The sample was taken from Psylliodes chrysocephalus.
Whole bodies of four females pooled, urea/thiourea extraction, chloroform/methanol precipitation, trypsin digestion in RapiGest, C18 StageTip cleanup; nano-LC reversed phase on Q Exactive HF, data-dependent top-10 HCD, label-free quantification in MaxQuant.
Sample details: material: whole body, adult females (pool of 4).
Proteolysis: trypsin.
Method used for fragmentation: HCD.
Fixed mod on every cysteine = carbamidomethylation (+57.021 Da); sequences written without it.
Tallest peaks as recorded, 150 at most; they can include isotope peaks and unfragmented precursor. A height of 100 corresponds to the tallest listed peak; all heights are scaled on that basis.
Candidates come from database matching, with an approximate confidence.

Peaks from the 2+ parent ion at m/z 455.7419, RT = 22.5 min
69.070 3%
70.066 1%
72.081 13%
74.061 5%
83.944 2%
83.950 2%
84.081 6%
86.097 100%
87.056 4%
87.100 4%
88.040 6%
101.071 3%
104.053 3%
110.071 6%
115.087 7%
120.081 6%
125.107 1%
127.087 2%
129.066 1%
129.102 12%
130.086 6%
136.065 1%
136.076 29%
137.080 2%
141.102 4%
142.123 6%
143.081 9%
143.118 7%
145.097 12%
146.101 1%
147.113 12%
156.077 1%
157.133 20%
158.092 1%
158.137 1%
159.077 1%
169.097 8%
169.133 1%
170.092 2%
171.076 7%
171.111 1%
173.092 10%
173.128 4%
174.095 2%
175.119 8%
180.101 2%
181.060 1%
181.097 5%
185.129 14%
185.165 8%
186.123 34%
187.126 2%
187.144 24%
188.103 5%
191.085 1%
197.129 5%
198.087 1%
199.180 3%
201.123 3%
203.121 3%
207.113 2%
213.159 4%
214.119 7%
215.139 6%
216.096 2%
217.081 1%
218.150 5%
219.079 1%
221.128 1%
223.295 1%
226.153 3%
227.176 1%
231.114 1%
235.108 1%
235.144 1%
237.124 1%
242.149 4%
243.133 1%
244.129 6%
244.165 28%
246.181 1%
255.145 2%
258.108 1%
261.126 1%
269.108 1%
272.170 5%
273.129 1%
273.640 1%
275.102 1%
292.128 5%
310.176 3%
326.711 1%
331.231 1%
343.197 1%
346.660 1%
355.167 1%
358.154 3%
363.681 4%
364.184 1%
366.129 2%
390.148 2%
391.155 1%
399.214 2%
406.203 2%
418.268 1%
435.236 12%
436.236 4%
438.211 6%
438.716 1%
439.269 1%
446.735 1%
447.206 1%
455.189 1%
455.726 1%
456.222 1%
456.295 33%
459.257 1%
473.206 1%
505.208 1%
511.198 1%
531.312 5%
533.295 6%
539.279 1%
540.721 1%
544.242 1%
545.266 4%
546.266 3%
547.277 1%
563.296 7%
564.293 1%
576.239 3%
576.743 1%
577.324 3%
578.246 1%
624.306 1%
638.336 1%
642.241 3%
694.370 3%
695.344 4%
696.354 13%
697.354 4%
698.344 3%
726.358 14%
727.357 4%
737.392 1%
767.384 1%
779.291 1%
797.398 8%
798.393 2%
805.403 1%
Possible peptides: {"LAYQYPR": "99%"}
PTMs: none | Theoretical neutral mass: 909.4709 Da | Error: -1.8 ppm | Matched intensity: 33% | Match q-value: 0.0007 | Measured neutral mass: 909.469 Da
Fragment assignments: 86.097 is imm. L/I | 136.076 is imm. Y | 157.133 is a2 | 726.358 is y5 | 185.129 is b2 | 435.236 is y3 | 175.119 is y1 | 797.398 is y6 | 563.296 is y4 | 272.170 is y2 | 363.681 is y5 2+ | 727.357 is y5 M+1 | 87.100 is imm. L/I M+1 | 436.236 is y3 M+1 | 101.071 is imm. Q | 137.080 is imm. Y M+1 | 255.145 is y2-NH3 | 446.735 is prec-H2O 2+ | 355.167 is y5-NH3 2+ | 158.137 is a2 M+1 | 70.066 is imm. P | 273.640 is y4-NH3 2+ | 455.189 is internal YQY | 158.092 is y1-NH3 | 364.184 is y5 2+ M+1